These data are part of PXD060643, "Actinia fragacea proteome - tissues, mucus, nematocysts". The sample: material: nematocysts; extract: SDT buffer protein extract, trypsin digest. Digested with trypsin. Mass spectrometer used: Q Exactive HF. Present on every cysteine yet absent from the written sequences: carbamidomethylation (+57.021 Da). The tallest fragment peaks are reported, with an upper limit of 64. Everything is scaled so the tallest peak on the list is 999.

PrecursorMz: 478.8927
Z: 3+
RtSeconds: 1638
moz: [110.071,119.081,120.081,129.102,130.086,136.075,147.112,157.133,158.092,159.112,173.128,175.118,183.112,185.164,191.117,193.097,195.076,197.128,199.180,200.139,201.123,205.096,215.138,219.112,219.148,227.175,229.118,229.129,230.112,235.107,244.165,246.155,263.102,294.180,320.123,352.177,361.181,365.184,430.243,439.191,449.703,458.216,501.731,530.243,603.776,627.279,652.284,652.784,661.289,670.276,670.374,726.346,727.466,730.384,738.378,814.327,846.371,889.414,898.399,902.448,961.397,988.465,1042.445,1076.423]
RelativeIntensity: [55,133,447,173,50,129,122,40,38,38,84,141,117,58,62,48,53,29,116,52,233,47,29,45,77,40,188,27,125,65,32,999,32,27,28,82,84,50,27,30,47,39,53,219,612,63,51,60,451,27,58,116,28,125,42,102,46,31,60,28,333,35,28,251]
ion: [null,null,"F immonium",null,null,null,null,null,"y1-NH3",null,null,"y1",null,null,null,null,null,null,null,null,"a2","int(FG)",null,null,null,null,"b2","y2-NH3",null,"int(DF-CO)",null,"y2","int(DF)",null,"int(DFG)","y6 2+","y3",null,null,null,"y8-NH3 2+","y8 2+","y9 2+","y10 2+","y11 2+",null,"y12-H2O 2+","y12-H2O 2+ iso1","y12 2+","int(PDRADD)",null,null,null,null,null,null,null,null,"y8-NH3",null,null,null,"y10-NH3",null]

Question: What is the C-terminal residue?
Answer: The residue is arginine (R).

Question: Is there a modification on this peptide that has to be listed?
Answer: None to report.

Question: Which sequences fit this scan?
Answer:
#1 IDFGSPDRADDAR - firm

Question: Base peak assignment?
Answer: For m/z 246.155, the assignment is y2: the last 2 residues (AR), charge 1+.

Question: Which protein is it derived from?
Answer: Guanine nucleotide-binding protein G(I) subunit alpha (LOC116305144, A0A6P8IXW1, Actinia tenebrosa), residues 93 to 105.

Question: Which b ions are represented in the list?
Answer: b2.

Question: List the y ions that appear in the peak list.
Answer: y1, y2, y3, y6, y8, y9, y10, y11 and y12.